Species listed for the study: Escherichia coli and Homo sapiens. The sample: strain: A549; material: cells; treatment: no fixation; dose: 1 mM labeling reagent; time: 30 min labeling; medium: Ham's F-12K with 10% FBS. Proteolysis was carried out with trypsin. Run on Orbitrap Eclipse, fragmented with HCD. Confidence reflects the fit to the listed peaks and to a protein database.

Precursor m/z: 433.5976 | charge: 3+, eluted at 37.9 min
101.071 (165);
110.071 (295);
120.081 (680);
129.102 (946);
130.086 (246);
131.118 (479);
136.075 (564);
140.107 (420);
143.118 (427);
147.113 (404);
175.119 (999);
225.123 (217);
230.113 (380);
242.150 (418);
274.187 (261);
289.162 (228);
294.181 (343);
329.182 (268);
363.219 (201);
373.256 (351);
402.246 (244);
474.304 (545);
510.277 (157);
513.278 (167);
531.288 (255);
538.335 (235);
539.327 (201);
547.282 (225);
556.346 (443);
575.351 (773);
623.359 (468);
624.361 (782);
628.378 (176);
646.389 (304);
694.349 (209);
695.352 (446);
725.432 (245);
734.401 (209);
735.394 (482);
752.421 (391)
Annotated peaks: 175.119 [y1 +R] | 274.187 [y2 +V] | 373.256 [y3 +V] | 474.304 [y4 +T] | 575.351 [y5 +T] | 646.389 [y6 +A] | 556.346 [b5] | 628.378 [y6-18] | 725.432 [y7-18] | 363.219 [y7-18^2] | 538.335 [b5-18] | 329.182 [internal-LQS] | 101.071 [imm. Q]
Assignment: KVLQSPATTVVR
Confidence: very high
Formula: C57H103N17O17
Calculated mass: 1297.7718 Da
Precursor mass error: -0.6 ppm
Bonds covered: 7 of 11
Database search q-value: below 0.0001
From protein: Polyribonucleotide nucleotidyltransferase 1, mitochondrial (PNPT1, Q8TCS8)
Residues: 750-761
Organism: Homo sapiens
Residues whose order the peaks leave open: K1-S5